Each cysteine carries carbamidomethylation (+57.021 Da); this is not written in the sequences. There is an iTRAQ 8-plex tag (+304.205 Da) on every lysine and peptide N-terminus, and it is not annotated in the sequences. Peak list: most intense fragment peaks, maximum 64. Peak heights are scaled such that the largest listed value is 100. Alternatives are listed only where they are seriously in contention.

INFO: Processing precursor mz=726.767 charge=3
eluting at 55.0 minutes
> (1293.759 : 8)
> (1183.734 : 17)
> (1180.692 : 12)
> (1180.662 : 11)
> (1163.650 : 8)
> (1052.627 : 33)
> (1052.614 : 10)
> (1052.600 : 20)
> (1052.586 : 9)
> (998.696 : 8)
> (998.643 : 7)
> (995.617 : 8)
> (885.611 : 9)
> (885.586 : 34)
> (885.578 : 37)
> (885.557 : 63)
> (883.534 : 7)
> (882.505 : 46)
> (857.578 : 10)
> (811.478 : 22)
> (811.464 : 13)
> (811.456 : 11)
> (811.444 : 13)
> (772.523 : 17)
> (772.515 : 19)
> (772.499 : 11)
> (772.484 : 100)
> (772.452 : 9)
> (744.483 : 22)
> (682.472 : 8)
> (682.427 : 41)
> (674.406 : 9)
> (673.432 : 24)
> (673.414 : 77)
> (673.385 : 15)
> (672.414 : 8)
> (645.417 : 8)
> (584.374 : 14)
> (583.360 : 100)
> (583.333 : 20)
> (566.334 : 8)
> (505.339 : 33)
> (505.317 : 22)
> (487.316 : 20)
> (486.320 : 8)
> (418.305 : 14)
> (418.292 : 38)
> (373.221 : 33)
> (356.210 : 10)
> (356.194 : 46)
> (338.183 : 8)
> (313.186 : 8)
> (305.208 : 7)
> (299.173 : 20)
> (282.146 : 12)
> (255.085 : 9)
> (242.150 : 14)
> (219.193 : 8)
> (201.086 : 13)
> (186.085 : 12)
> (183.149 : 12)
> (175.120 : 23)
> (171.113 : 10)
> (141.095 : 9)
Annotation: 175.12 is y1+ +R; 373.22 is y3+ +PT; 583.36 is y5+ +PI; 682.43 is y6+ +V; 811.46 is y7+ +E; 882.51 is y8+ +A; 1052.61 is y10+ +GL; 1180.66 is y11+ +Q; 1293.76 is y12+ +L; 418.29 is b1+ +L; 505.34 is b2+ +S; 673.41 is b4+ +PA; 772.48 is b5+ +V; 885.58 is b6+ +L; 998.64 is b7+ +L; 1183.73 is b9+ +QG; 356.19 is y3-NH3+; 566.33 is y5-NH3+; 1163.65 is y11-NH3+; 487.32 is b2-H2O+; 584.37 is b3-H2O+; 857.58 is a6+; 171.11 is int(AV); 201.09 is int(AE); 242.15 is int(LQ); 299.17 is int(LQG)
Candidates, best first: {"LSPAVLLQGLAEVPIPTR": "90%"}
PTMs: only the fixed ones | Chemical formula: C93[13C]7H172N25[15N]O27 | Calculated mass: 2177.3090 Da | Bonds covered: 14 of 17 | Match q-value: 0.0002 | Protein's organism: Felis catus | Measured neutral mass: 2177.279 Da

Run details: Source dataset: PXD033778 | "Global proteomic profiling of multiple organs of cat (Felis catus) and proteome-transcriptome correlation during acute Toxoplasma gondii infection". This sample is of Felis catus origin. Peptides were produced with trypsin as the protease. Instrument = TripleTOF 5600.